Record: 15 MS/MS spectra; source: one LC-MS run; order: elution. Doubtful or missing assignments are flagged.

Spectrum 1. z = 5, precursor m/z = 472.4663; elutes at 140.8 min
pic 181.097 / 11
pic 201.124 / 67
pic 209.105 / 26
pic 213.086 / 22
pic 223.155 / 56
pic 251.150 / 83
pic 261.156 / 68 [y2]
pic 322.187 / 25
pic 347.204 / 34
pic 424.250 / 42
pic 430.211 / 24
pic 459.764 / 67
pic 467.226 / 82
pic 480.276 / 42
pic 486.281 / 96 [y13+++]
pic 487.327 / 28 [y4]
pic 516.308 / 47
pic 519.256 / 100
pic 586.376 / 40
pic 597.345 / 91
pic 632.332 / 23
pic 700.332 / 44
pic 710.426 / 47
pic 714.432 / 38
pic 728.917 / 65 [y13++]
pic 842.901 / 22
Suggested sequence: IKAGFDPTAPDLHLGHTVLINK picked at isotope +1
Chance of being right: 60%

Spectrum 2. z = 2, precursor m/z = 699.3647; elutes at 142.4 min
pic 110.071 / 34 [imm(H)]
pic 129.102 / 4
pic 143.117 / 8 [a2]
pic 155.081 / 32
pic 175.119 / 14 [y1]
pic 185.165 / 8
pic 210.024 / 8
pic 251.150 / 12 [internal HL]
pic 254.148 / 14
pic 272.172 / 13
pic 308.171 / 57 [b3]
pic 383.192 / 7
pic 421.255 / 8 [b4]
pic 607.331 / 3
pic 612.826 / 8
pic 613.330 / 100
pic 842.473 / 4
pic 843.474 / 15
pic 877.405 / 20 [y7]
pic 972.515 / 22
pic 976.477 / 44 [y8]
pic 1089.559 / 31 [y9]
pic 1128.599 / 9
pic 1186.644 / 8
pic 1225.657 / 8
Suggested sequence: LGHLVDDDMLLR picked at isotope +1
Chance of being right: 90%
PTMs: none
Elemental formula: C60H101N17O19S
Theoretical neutral mass: 1395.7180 Da
Intensity explained: 46%
From protein: Uncharacterized protein (PP_0695, Q88Q03)
Location: 230-241
Order not fixed by the main ion series: L1-H3, D6-L11

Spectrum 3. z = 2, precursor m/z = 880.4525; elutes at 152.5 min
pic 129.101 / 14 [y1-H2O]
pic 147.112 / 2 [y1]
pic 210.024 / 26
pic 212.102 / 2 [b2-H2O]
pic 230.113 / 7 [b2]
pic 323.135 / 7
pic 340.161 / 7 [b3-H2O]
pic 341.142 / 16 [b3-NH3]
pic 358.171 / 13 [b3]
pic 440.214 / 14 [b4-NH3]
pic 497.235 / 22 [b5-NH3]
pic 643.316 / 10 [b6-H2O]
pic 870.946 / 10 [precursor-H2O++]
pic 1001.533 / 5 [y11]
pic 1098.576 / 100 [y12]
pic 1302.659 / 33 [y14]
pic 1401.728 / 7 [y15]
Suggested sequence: QTQVGFPGGGIELDAAAK picked at isotope +1
Chance of being right: 85%
PTMs: none
Elemental formula: C77H123N21O26
Theoretical neutral mass: 1757.8948 Da
Intensity explained: 89%
From protein: Outer membrane protein, OmpA family (PP_1087, Q88NW6)
Location: 178-195
Order not fixed by the main ion series: Q1-T2, G5-F6, G8-A17

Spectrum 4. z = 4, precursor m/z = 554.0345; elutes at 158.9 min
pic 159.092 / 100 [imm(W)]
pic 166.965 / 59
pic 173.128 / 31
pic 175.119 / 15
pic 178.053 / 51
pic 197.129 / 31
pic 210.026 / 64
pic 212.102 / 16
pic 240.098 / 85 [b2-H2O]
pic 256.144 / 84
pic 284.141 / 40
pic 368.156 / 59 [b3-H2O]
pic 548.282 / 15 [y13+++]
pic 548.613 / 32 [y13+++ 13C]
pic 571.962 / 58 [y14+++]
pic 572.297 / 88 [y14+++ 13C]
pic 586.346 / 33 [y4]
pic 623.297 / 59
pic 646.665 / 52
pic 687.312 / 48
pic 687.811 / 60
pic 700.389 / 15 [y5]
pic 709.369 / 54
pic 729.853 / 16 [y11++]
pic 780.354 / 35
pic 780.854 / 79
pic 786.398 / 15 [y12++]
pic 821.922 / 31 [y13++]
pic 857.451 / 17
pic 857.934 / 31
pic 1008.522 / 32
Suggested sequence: EQQIAALEKDWAENPRWK picked at isotope +1
Chance of being right: 90%
PTMs: none
Elemental formula: C99H150N28O30
Theoretical neutral mass: 2211.1073 Da
Intensity explained: 39%
From protein: Isocitrate lyase (aceA, Q88FI0)
Location: 6-23
Order not fixed by the main ion series: E1-I4, E8-E13, P15-K18

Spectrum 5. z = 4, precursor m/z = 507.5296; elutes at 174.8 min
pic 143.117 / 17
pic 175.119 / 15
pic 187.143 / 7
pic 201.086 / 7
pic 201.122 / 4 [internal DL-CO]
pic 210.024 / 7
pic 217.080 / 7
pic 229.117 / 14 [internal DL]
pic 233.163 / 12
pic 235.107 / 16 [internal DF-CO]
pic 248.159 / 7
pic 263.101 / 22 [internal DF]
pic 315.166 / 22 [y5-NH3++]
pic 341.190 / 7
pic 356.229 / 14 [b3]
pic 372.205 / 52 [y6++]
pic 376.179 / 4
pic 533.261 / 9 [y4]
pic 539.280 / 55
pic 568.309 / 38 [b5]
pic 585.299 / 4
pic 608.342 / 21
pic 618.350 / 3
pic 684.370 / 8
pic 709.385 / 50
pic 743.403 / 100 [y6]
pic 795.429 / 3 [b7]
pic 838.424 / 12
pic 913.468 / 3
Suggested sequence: KNLPDLNIDFIPLDDRK picked at isotope +1
Chance of being right: 90%
PTMs: none
Elemental formula: C91H148N24O28
Theoretical neutral mass: 2025.0895 Da
Intensity explained: 54%
From protein: DNA polymerase III subunit alpha (dnaEA, Q88MG5)
Location: 581-597
Order not fixed by the main ion series: K1-L3, P4-D5, L6-N7, I8-I11, P12-L13, D14-K17

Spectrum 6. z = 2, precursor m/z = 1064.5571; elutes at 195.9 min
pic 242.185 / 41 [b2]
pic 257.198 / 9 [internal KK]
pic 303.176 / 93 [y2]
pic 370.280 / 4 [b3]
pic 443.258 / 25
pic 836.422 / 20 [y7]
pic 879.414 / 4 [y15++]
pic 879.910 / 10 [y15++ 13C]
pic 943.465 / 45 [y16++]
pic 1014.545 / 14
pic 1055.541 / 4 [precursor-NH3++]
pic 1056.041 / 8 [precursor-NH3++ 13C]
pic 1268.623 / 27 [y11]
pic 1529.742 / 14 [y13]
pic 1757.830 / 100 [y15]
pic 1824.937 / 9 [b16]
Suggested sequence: IKKPMNFGFLDFTGLDQR picked at isotope +1
Chance of being right: 90%
PTMs: none
Elemental formula: C98H151N25O26S
Theoretical neutral mass: 2126.0983 Da
Intensity explained: 91%
From protein: Aminoglycoside phosphotransferase domain-containing protein (PP_4684, Q88DY4)
Location: 42-59
Order not fixed by the main ion series: I1-K2, P4-M5, N6-F7, G8-D11, F12-D16, Q17-R18

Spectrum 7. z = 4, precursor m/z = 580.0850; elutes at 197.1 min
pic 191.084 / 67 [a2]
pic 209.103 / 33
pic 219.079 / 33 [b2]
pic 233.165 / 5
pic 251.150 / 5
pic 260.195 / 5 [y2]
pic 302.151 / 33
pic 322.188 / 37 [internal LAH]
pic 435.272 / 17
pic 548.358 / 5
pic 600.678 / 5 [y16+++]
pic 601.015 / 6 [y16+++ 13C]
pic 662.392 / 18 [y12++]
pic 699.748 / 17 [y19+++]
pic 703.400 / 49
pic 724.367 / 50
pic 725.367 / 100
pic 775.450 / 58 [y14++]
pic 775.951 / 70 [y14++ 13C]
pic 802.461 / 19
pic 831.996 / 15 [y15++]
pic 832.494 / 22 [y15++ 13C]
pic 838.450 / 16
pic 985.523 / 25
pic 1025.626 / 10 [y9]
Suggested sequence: SMILAHLPEINAPKELAQVIK picked at isotope +2
Chance of being right: 90%
PTMs: none
Elemental formula: C105H179N27O29S
Theoretical neutral mass: 2314.3083 Da
Intensity explained: 50%
From protein: Glycosyl transferase, group 2 family protein (PP_1793, Q88LY3)
Location: 158-178
Order not fixed by the main ion series: S1-M2, I3-A5, P8-E9, I10-A12, P13-V19, I20-K21

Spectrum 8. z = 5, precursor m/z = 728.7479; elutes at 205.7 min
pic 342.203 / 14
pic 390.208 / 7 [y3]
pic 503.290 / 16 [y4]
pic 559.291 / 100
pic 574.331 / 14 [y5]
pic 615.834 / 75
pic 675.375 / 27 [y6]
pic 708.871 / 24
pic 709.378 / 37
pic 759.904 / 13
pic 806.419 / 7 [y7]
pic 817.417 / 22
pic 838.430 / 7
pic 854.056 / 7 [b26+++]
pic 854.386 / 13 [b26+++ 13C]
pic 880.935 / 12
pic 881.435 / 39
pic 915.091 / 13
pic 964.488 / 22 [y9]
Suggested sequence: NAADASQHASGASEQAHGGREVVEEAISAMTALSQR picked at isotope +3
Chance of being right: 55%

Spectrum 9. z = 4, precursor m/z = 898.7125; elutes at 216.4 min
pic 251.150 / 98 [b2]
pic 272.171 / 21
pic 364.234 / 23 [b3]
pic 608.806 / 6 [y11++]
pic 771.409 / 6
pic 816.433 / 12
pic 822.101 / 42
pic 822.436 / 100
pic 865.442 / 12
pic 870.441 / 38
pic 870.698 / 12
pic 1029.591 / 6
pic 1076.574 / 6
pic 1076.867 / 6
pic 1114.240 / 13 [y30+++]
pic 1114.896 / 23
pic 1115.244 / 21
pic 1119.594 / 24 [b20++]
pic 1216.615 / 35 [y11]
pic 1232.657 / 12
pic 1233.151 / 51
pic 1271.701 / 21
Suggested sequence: LHLDELAATSLETLKLNYPDHPSLVDGEFQPK picked at isotope +1
Chance of being right: 40%
Could also be: LHLDELAATSLETLKLN(deam)YPDHPSLVDGEFQPK [10%]; LHLDELAATSLETLKLNYPDHPSLVDGQFEPK picked at isotope +1 [5%]

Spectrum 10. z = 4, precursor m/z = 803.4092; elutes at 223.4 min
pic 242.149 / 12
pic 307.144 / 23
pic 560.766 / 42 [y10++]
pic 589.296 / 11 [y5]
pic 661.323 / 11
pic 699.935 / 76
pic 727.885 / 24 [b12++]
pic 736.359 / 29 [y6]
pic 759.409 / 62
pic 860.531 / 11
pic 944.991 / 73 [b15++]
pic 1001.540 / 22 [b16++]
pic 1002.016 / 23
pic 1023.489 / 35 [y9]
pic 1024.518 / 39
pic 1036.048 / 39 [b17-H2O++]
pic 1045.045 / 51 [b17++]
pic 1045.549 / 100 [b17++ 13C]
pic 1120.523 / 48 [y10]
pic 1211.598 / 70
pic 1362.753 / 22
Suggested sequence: FLEALRREPNLDWTFLSPSAEFVEGER picked at isotope +2
Chance of being right: 90%
PTMs: none
Elemental formula: C146H218N38O44
Theoretical neutral mass: 3207.5989 Da
Intensity explained: 58%
From protein: NAD-binding protein (PP_1392, Q88N24)
Location: 130-156
Order not fixed by the main ion series: F1-D12, W13-F15, S19-E21, V23-R27

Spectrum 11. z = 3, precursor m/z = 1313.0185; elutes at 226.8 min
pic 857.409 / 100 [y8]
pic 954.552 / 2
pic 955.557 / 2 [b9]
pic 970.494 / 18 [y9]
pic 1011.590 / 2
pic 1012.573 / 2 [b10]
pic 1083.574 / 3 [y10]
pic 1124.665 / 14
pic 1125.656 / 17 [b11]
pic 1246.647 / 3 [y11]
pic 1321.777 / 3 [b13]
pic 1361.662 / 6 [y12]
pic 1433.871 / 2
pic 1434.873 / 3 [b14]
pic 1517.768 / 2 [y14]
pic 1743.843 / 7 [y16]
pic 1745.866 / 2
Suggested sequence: IAITEAN(deam)KLGIPVIGVVDTNSSPEGVDYIIPGNDDAIR
Chance of being right: 70%

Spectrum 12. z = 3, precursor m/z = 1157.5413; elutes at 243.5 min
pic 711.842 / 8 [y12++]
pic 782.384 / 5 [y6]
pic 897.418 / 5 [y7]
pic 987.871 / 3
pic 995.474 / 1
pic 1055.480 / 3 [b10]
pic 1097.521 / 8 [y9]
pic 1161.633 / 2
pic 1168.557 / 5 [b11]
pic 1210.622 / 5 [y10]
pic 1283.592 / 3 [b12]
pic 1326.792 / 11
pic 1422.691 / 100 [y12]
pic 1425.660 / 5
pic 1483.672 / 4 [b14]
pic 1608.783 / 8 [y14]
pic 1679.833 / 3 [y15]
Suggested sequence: STSKGYSC(cam)LALDAEC(cam)FASVPDISIDYALMER picked at isotope +1
Chance of being right: 90%
PTMs: carbamidomethylation on C8 and carbamidomethylation on C15
Elemental formula: C149H233N37O52S3
Theoretical neutral mass: 3468.5887 Da
Intensity explained: 88%
From protein: Alginate biosynthesis protein AlgA (PP_1776, Q88M00)
Location: 234-264
Order not fixed by the main ion series: S1-A10, A13-E14, C15-F16, S18-V19, P20-D21, S23-I24, Y26-R31

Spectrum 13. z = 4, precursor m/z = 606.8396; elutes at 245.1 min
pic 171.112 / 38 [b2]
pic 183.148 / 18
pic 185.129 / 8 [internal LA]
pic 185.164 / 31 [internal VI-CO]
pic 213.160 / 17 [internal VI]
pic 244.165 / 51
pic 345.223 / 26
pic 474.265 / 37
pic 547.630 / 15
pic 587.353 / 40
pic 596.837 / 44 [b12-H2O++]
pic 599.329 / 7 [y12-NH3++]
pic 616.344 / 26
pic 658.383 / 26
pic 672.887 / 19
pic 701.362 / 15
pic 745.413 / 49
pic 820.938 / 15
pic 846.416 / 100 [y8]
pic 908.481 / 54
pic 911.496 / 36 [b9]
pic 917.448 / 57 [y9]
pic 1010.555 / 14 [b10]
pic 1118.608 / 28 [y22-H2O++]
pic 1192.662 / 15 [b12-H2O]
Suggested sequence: AVIDGLRADVVTLALAGDIDEVAK
Chance of being right: 25%
Could also be: EFFQPLLRSLAPC(cam)AHVLVLGR picked at isotope +1 [20%]

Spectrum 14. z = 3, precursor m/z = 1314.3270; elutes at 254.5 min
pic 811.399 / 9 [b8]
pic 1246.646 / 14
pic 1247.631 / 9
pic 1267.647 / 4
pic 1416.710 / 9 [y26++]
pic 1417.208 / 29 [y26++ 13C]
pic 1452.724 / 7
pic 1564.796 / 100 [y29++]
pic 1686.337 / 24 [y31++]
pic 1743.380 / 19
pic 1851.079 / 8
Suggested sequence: NSPGVLGWPQAPSDWVRPGLMLYGATPFEVAQAEAAR picked at isotope +2
Chance of being right: 55%

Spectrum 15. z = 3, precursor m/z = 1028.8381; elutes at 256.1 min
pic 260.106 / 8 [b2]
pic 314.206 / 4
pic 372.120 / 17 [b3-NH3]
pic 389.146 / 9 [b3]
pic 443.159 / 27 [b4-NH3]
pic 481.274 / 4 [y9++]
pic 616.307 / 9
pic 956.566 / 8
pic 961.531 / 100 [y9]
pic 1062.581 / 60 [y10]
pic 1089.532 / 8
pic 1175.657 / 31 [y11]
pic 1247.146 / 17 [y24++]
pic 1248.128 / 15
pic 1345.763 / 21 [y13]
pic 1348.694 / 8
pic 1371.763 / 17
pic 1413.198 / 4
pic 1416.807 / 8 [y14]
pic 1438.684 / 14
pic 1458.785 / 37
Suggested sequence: QMEAMGC(cam)DSVAIKDMAGLLTPFATGELVK picked at isotope +1
Chance of being right: 90%
PTMs: carbamidomethylation on C7
Elemental formula: C132H219N33O43S4
Theoretical neutral mass: 3082.4847 Da
Intensity explained: 71%
From protein: Pyruvate carboxylase subunit B (pycB, Q88C37)
Location: 163-191
Order not fixed by the main ion series: Q1-M2, A4-M5, G6-M15, G17-L18, P21-K29

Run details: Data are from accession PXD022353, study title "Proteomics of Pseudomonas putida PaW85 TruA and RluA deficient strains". Sampled organism(s): Pseudomonas putida KT2440. Sample details: strain: PaW85 (KT2440 isogenic); material: whole cells; genotype: rluA deletion; medium: M9 glucose + casamino acids; time: mid-log phase. Cleavage enzyme: trypsin. The instrument was LTQ Orbitrap XL.